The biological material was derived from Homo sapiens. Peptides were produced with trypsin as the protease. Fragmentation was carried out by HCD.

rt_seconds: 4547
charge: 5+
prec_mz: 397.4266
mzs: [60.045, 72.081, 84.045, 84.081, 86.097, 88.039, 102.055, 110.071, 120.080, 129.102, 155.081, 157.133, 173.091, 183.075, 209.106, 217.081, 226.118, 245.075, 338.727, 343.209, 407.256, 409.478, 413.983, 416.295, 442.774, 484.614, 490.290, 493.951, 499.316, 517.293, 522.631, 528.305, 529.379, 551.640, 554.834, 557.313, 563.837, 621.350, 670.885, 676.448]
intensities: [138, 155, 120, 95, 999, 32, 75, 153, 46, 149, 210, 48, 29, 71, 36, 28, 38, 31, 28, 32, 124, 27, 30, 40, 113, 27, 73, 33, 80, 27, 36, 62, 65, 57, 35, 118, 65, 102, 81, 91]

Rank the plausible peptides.
EALSNKVDELAHFLLRK (confidence 0.99)

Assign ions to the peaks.
Imm-S: 60.05
Imm-V: 72.08
Imm-E-H2O: 84.05
Imm-K-NH3: 84.08
Imm-L/I: 86.10
Imm-D: 88.04
a(1): 102.06
Imm-H: 110.07
Imm-F: 120.08
y(1)-H2O: 129.10
a(2): 173.09
b(2)-H2O: 183.08
DE-CO internal: 217.08
DE internal: 245.08
y(5)++: 338.73
y(6)++: 407.26
y(3): 416.30
y(7)++: 442.77
y(12)+++: 490.29
y(8)++: 499.32
y(13)+++: 528.31
y(4): 529.38
y(9)-H2O++: 554.83
y(14)+++: 557.31
y(9)++: 563.84
y(10)++: 621.35
y(11)++: 670.89
y(5): 676.45

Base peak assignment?
The annotation at m/z 86.097 is Imm-L/I, which stands for the immonium ion of leucine or isoleucine.